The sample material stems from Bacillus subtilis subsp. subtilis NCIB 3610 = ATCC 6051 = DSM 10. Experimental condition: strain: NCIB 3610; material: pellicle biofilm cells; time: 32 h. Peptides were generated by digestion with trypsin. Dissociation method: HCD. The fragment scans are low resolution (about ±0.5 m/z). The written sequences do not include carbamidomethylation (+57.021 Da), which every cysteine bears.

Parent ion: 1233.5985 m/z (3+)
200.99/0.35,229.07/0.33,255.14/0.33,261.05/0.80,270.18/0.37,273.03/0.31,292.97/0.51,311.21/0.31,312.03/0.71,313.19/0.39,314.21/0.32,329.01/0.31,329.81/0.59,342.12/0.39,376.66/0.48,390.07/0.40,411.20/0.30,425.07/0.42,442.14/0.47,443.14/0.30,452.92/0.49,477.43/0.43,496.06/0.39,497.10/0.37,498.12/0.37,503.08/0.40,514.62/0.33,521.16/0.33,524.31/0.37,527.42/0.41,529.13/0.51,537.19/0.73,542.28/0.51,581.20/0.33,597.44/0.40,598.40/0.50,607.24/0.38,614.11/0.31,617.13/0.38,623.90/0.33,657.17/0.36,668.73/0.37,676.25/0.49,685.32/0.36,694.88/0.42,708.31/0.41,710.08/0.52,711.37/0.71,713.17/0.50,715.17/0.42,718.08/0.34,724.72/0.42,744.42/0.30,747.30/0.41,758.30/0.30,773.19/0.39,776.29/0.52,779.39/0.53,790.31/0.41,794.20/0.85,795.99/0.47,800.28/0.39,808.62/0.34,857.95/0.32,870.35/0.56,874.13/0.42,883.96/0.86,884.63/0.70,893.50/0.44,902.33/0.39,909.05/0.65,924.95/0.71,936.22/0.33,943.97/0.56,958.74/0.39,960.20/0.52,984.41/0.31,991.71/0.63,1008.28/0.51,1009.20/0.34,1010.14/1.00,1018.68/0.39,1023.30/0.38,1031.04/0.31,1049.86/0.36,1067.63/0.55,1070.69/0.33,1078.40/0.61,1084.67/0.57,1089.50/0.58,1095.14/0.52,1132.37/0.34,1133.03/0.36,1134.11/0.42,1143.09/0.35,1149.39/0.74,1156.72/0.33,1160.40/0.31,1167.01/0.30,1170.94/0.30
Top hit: Q(+0.98)AELVVKEEGAVEEGNTVVLDFEGFVDGEAFEGGK
How sure: 70%
Close rivals: QAELVVKEEGAVEEGNTVVLDFEGFVDGEAFEGGK picked at isotope +1, 20%
Deamidation and a 13C precursor both add about 1 Da.
Source protein: Trigger factor (tig, P80698) | Location: 149-183 | Species: Bacillus subtilis
Annotated peaks (top candidate):
200.99 → b(2)
261.05 → y(3)
390.07 → y(4)
537.19 → y(5)
542.28 → b(5)
794.20 → y(8)
1008.28 → y(10)
1009.20 → y(10) isotope